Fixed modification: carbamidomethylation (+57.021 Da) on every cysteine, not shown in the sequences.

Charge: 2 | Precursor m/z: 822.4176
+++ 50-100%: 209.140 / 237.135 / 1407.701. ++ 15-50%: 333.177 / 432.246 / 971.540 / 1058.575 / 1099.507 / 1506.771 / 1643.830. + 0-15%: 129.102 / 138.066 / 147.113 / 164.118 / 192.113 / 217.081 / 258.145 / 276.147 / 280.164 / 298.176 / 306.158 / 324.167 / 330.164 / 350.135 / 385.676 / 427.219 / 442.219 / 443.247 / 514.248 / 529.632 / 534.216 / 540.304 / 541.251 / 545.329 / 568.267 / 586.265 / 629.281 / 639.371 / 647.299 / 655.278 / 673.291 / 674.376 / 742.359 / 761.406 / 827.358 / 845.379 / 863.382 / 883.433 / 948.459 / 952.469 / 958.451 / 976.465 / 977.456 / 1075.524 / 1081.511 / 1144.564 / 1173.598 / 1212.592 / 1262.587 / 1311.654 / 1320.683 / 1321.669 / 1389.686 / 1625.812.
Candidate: HVSFDSPISEIVGEK (99%)
Modifications: none
Theoretical neutral mass: 1642.8203 Da
Error: +0.2 ppm
Explained intensity: 88%
Bonds covered: 13 of 14
Source protein: non-specific serine/threonine protein kinase (LOC113497658, A0A7E5VXX4)
Position in protein: 462-476
Marked peaks: 129.102 (y1-H2O); 147.113 (y1); 209.140 (a2); 217.081 (int. SE); 237.135 (b2); 258.145 (y2-H2O); 280.164 (int. SPI-H2O); 298.176 (int. SPI); 306.158 (b3-H2O); 324.167 (b3); 330.164 (int. ISE); 333.177 (y3); 350.135 (int. SFD); 385.676 (b7^2+); 427.219 (int. PISE); 432.246 (y4); 442.219 (b8^2+); 443.247 (int. ISEI); 540.304 (int. PISEI); 541.251 (b10-H2O^2+); 545.329 (y5); 586.265 (b5); 639.371 (int. PISEIV); 655.278 (b6-H2O); 673.291 (b6); 674.376 (y6); 761.406 (y7); 883.433 (b8); 971.540 (y9); 1058.575 (y10); 1099.507 (b10); 1173.598 (y11); 1212.592 (b11); 1311.654 (b12); 1320.683 (y12); 1389.686 (y13-H2O); 1407.701 (y13); 1506.771 (y14); 1643.830 (parent)

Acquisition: The study covers Spodoptera frugiperda and Trichoplusia ni. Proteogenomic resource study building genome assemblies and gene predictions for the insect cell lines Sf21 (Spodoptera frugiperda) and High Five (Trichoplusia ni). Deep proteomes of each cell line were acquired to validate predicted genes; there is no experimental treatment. The digesting enzyme was trypsin. The software merged each recognised isotope cluster into one peak at charge 1.